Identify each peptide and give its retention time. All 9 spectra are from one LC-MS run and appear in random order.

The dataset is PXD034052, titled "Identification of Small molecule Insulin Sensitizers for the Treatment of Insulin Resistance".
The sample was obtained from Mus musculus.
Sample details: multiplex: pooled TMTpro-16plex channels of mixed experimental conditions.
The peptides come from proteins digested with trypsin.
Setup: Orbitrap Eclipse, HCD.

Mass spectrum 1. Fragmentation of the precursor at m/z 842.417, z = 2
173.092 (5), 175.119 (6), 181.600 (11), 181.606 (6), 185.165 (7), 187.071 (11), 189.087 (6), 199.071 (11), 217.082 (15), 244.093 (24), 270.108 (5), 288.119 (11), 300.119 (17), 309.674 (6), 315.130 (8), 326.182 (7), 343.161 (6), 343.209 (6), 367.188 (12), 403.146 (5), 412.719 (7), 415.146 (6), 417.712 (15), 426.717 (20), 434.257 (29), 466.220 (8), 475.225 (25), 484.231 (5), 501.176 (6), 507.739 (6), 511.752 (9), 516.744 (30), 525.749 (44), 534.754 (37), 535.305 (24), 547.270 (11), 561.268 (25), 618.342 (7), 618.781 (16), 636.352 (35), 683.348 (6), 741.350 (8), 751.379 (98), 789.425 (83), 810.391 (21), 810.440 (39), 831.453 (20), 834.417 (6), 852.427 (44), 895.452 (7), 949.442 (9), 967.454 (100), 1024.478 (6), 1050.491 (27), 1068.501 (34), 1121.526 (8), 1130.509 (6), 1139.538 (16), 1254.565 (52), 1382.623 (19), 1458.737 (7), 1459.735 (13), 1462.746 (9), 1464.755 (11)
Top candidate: (+304.21)-ETTDTDTADQVIA
Confidence: very strong, 99%
Peak identities: 173.092 internal TA; 187.071 internal AD; 189.087 internal TD-CO; 199.071 internal TD-H2O; 217.082 internal TD; 244.093 internal DQ; 270.108 internal DTA-H2O; 288.119 internal DTA; 315.130 internal ADQ; 343.161 internal DQV; 403.146 internal DTAD; 434.257 b1; 535.305 b2; 618.342 b3-H2O; 636.352 b3; 751.379 b4; 834.417 b5-H2O; 852.427 b5; 949.442 b6-H2O; 967.454 b6; 1050.491 b7-H2O; 1068.501 b7; 1121.526 b8-H2O; 1139.538 b8; 1254.565 b9; 1382.623 b10
tR = 14.5 min

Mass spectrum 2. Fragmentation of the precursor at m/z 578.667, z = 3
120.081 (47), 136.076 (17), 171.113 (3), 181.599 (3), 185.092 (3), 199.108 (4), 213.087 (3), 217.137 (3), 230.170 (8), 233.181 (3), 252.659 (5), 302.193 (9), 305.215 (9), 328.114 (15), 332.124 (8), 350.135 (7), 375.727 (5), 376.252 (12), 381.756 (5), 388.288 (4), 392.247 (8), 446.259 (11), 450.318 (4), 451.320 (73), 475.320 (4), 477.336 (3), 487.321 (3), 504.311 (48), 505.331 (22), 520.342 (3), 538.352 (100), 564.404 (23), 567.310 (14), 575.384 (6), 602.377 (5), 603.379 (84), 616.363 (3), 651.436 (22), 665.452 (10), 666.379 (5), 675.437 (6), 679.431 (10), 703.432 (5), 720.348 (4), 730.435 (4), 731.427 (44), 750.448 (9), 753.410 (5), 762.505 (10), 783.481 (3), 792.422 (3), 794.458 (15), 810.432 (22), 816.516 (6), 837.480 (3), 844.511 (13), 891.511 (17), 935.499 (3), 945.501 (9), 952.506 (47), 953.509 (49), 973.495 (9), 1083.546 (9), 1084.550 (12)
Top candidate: (+304.21)-AQVFSDMISK(+304.21)
Confidence: very strong, 99%
Peak identities: 120.081 imm. F; 305.215 whole tag; 332.124 internal FSD-H2O; 350.135 internal FSD; 376.252 b1; 451.320 y1; 504.311 b2; 520.342 y2-H2O; 538.352 y2; 575.384 a3; 603.379 b3; 651.436 y3; 750.448 b4; 837.480 b5; 952.506 b6; 953.509 b6 iso1; 1083.546 b7; 1084.550 b7 iso1
tR = 46.7 min

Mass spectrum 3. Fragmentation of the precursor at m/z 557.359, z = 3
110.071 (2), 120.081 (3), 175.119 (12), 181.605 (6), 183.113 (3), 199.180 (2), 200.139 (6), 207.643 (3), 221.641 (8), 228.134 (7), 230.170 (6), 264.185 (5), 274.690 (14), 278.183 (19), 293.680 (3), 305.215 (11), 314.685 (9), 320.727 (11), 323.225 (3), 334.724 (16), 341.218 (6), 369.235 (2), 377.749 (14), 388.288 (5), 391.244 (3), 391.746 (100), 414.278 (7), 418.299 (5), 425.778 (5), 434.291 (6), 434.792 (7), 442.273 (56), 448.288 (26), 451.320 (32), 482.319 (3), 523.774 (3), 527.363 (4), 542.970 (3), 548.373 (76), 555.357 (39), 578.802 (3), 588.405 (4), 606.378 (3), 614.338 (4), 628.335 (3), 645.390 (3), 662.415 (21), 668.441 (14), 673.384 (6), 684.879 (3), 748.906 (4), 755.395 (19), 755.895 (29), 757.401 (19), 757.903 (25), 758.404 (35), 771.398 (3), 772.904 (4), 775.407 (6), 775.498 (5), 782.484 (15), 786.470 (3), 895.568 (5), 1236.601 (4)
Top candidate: (+304.21)-HLINLLNPK(+304.21)
Confidence: very strong, 99%
Peak identities: 110.071 imm. H; 200.139 internal IN-CO; 221.641 b1++; 228.134 internal IN; 274.690 y2++; 278.183 b2++; 305.215 whole tag; 334.724 b3++; 341.218 internal LIN; 391.746 b4++; 414.278 a1; 434.291 y1-NH3; 442.273 b1; 448.288 b5++; 451.320 y1; 527.363 a2; 548.373 y2; 555.357 b2; 645.390 y3-NH3; 662.415 y3; 668.441 b3; 775.498 y4; 782.484 b4; 895.568 b5
tR = 43.1 min

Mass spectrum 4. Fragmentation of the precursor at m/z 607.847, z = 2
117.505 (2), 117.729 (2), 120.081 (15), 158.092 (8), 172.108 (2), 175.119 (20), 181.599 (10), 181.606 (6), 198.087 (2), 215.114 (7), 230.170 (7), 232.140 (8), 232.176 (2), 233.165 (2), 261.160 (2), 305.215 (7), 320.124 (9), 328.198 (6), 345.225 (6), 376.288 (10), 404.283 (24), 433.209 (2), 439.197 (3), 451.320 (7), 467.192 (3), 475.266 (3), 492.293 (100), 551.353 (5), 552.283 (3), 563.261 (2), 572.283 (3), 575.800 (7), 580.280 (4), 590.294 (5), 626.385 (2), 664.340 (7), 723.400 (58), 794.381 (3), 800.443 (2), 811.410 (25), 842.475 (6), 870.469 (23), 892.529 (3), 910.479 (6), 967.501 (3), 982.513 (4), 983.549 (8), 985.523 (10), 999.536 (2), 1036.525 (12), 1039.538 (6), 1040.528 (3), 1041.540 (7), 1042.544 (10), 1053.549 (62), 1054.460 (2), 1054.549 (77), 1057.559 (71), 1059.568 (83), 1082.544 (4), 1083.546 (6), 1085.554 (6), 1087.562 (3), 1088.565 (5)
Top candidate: (+304.21)-VFGDFLGR
Confidence: very strong, 99%
Peak identities: 120.081 imm. F; 158.092 y1-NH3; 175.119 y1; 215.114 y2-NH3; 232.140 y2; 233.165 internal FL-CO; 261.160 internal FL; 305.215 whole tag; 320.124 internal FGD; 328.198 y3-NH3; 345.225 y3; 376.288 a1; 404.283 b1; 433.209 internal GDFL; 467.192 internal FGDF; 475.266 y4-NH3; 492.293 y4; 551.353 b2; 590.294 y5-NH3; 664.340 y6; 723.400 b4; 794.381 y7-NH3; 811.410 y7; 842.475 a5; 870.469 b5; 983.549 b6
tR = 50.4 min

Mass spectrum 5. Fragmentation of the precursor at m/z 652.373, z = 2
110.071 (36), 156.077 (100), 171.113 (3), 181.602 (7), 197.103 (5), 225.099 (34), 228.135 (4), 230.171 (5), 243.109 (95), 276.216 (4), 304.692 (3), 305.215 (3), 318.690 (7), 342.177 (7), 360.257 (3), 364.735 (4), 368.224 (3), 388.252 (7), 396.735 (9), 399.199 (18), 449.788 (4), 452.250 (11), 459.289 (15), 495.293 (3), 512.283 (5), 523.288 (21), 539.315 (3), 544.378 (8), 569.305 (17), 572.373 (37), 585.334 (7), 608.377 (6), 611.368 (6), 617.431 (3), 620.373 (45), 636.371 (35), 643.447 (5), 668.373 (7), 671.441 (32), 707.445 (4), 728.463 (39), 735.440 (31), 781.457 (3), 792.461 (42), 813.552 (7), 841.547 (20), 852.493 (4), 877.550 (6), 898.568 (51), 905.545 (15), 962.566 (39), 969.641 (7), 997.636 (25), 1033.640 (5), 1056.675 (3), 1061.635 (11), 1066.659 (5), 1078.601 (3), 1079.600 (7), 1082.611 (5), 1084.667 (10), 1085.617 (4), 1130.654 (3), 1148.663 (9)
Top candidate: (+304.21)-M(+15.99)ALVGLGVSH
Confidence: very strong, 99%
Peak identities: 110.071 imm. H; 156.077 y1; 171.113 internal GL; 225.099 y2-H2O; 228.135 internal GLG; 243.109 y2; 305.215 whole tag; 342.177 y3; 399.199 y4; 452.250 b1; 459.289 b2-CH4SO; 495.293 a2; 512.283 y5; 523.288 b2; 569.305 y6; 572.373 b3-CH4SO; 608.377 a3; 620.373 precursor-CH4SO++; 636.371 b3; 668.373 y7; 671.441 b4-CH4SO; 707.445 a4; 728.463 b5-CH4SO; 735.440 b4; 781.457 y8; 792.461 b5; 841.547 b6-CH4SO; 852.493 y9; 877.550 a6; 898.568 b7-CH4SO; 905.545 b6; 962.566 b7; 997.636 b8-CH4SO; 1033.640 a8; 1061.635 b8; 1084.667 b9-CH4SO; 1130.654 b9-H2O; 1148.663 b9
tR = 25.8 min

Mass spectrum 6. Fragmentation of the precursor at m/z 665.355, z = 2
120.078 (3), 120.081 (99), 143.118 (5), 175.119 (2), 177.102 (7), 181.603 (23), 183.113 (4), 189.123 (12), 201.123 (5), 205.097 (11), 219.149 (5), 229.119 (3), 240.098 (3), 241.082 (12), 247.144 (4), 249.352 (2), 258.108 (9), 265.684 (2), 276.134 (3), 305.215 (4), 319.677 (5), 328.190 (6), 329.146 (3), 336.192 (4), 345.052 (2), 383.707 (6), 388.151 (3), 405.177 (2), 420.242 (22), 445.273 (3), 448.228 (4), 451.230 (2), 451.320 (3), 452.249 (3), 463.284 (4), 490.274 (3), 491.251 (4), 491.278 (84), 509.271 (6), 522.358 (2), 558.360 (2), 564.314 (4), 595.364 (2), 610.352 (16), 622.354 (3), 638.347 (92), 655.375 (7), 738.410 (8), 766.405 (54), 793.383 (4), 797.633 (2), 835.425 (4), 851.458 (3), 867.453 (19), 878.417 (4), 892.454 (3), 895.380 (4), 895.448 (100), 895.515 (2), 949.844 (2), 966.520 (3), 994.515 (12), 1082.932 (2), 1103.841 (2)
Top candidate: (+304.21)-DAFQEVFGL
Confidence: very strong, 99%
Peak identities: 120.081 imm. F; 177.102 internal FG-CO; 189.123 y2; 201.123 internal EV-CO; 205.097 internal FG; 219.149 internal VF-CO; 229.119 internal EV; 240.098 internal QE-H2O; 247.144 internal VF; 258.108 internal QE; 276.134 internal FQ; 305.215 whole tag; 336.192 y3; 405.177 internal FQE; 420.242 b1; 463.284 a2; 491.278 b2; 610.352 a3; 638.347 b3; 738.410 a4; 766.405 b4; 867.453 a5; 878.417 b5-NH3; 892.454 y8-H2O; 895.448 b5; 966.520 a6; 994.515 b6
tR = 78.2 min

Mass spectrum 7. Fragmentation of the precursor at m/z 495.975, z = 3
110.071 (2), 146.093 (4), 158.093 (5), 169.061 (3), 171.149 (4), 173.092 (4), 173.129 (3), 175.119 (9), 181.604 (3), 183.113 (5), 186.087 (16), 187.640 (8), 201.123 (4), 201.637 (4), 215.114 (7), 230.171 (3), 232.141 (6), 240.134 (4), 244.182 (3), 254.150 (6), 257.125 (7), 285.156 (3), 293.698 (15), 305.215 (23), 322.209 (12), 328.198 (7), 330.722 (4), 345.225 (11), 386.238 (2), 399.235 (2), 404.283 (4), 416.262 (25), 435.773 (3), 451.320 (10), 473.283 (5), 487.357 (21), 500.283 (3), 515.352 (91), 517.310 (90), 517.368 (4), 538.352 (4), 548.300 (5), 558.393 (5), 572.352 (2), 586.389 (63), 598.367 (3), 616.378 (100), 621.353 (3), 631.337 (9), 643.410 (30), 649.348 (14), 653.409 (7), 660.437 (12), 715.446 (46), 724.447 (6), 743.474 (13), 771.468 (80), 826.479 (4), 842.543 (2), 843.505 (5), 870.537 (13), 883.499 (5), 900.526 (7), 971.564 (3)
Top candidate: (+304.21)-PIAGQVVTALGR
Confidence: very strong, 99%
Peak identities: 158.093 y1-NH3; 173.092 internal TA; 173.129 internal VT-CO; 175.119 y1; 183.113 internal VT-H2O; 186.087 internal GQ; 201.123 internal VT; 215.114 y2-NH3; 232.141 y2; 257.125 internal AGQ; 285.156 internal GQV; 305.215 whole tag; 328.198 y3-NH3; 345.225 y3; 399.235 y4-NH3; 416.262 y4; 487.357 a2; 500.283 y5-NH3; 515.352 b2; 517.310 y5; 558.393 a3; 586.389 b3; 598.367 y6-H2O; 616.378 y6; 643.410 b4; 715.446 y7; 743.474 a5; 771.468 b5; 826.479 y8-NH3; 842.543 a6; 843.505 y8; 870.537 b6; 883.499 y9-NH3; 900.526 y9; 971.564 y10
tR = 39.6 min

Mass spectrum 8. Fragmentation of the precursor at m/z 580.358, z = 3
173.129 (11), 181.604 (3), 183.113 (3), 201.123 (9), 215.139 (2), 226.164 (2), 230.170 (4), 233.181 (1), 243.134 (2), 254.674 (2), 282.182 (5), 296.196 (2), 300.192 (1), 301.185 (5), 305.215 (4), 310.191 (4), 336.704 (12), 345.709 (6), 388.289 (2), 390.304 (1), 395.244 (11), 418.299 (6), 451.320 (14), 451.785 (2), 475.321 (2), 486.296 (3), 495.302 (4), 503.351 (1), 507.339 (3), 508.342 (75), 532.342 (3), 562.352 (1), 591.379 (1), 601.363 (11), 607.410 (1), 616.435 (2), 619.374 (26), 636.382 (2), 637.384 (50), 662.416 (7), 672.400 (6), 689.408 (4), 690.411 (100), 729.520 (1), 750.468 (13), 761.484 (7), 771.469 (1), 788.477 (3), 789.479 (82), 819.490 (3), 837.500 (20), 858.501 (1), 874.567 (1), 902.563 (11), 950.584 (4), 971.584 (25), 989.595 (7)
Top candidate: (+304.21)-LGGSAVISLEGK(+304.21)
Confidence: very strong, 99%
Peak identities: 173.129 internal IS-CO; 183.113 internal IS-H2O; 201.123 internal IS; 215.139 internal LE-CO; 226.164 y1++; 243.134 internal LE; 254.674 y2++; 282.182 internal VIS-H2O; 300.192 internal VIS; 305.215 whole tag; 310.191 y3-H2O++; 390.304 a1; 418.299 b1; 451.320 y1; 475.321 b2; 508.342 y2; 532.342 b3; 591.379 a4; 601.363 b4-H2O; 619.374 b4; 637.384 y3; 662.416 a5; 672.400 b5-H2O; 690.411 b5; 750.468 y4; 761.484 a6; 771.469 b6-H2O; 789.479 b6; 819.490 y5-H2O; 837.500 y5; 874.567 a7; 902.563 b7; 950.584 y6; 971.584 b8-H2O; 989.595 b8
tR = 44.1 min

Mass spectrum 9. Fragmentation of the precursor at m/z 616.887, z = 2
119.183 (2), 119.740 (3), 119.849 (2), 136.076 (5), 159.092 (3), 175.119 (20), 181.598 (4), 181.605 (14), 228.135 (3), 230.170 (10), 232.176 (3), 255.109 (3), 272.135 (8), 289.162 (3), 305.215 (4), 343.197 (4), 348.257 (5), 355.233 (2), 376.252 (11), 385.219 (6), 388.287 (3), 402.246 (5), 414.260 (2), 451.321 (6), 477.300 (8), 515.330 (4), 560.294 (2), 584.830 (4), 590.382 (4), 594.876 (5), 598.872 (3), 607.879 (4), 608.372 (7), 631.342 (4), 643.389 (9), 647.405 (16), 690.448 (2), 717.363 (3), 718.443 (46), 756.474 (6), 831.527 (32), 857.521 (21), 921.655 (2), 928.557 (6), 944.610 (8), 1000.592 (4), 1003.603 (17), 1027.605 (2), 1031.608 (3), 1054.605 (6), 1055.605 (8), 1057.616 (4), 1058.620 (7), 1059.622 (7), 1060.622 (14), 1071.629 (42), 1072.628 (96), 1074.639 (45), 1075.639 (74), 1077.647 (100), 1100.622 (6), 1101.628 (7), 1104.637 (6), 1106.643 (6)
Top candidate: (+304.21)-ATLGAILNR
Confidence: very strong, 99%
Peak identities: 175.119 y1; 272.135 y2-NH3; 289.162 y2; 305.215 whole tag; 343.197 internal TLGA; 348.257 a1; 355.233 internal LGAI; 376.252 b1; 385.219 y3-NH3; 402.246 y3; 477.300 b2; 515.330 y4; 590.382 b3; 607.879 precursor-H2O++; 608.372 precursor-NH3++; 643.389 y6; 647.405 b4; 690.448 a5; 718.443 b5; 756.474 y7; 831.527 b6; 857.521 y8; 944.610 b7
tR = 33.2 min